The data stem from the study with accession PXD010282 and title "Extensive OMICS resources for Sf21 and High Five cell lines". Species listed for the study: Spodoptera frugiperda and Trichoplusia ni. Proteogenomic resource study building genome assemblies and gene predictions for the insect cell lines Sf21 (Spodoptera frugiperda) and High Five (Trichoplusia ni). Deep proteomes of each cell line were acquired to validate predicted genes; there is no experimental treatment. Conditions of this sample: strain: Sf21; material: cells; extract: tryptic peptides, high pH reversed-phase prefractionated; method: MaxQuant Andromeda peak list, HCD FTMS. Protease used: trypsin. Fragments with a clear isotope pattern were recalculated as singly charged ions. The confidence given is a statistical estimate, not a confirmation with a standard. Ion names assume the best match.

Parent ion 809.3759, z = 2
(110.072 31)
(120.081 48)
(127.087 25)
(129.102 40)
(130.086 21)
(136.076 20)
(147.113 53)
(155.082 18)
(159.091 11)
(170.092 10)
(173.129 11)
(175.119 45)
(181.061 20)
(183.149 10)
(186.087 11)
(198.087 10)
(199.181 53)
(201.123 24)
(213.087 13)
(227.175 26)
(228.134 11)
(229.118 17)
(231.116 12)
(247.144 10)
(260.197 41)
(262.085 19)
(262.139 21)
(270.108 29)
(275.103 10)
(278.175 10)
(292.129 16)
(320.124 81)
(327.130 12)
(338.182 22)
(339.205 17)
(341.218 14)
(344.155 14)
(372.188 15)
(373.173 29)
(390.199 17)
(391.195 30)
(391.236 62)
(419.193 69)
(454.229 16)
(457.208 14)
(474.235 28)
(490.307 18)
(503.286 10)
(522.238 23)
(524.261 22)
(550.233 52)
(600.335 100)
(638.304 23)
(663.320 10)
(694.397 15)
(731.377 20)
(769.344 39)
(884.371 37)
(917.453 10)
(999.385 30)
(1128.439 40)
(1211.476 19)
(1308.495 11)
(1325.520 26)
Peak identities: 147.11 is y1; 262.14 is y2; 390.20 is y3; 503.29 is y4; 600.34 is y5; 731.38 is y6; 917.45 is y7; 155.08 is b2; 270.11 is b3; 327.13 is b4; 129.10 is y1-18; 130.09 is y1-17; 372.19 is y3-18; 373.17 is y3-17; 127.09 is a2; 339.21 is int(PLQ); 454.23 is int(PLQD); 159.09 is imm W
Best match: GPDGQVM[Oxidation]WMPLQDK
Chance of being right: 99%
Could also be: none in contention
Elemental formula: C70H108N18O22S2 | Theoretical neutral mass: 1616.7327 Da | Backbone bonds with an ion: 10 of 13 | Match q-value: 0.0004 | Measured neutral mass: 1616.737 Da | Order not fixed by the main ion series: G1-P2, Q5-M7